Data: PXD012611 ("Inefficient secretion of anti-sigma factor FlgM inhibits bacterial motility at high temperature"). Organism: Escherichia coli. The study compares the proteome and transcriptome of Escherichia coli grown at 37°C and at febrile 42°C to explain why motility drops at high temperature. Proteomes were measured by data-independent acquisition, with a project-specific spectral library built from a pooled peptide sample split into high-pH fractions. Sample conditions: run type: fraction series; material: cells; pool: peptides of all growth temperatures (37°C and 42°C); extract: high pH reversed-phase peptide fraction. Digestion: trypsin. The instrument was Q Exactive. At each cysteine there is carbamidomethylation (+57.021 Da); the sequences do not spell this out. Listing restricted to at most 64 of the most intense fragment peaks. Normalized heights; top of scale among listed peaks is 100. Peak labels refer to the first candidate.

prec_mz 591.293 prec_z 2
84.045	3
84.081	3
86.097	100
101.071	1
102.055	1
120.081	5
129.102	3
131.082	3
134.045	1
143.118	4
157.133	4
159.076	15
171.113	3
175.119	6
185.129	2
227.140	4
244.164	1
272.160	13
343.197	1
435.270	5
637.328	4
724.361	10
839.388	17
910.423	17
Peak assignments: 86.097 L/I immonium, 839.388 y_7, 910.423 y_8, 159.076 b_2, 272.160 b_3, 724.361 y_6, 175.119 y_1, 435.270 y_3, 120.081 F immonium, 157.133 int(LA-CO), 143.118 int(GL-CO), 637.328 y_5, 171.113 int(GL), 131.082 a_2, 185.129 int(LA), 244.164 a_3, 343.197 b_4
Matches:
1. TGLAN[Deamidated]SSDFLR (99%)
PTMs: deamidation on N5 | Molecular formula: C50H80N14O19 | Calculated monoisotopic mass: 1180.5724 Da | Explained intensity: 93% | Protein: Methyl-accepting chemotaxis protein III (trg, P05704) | Residues: 61-71 | Protein's organism: Escherichia coli | Order not shown by the fragments: T1-G2, S7-D8, F9-L10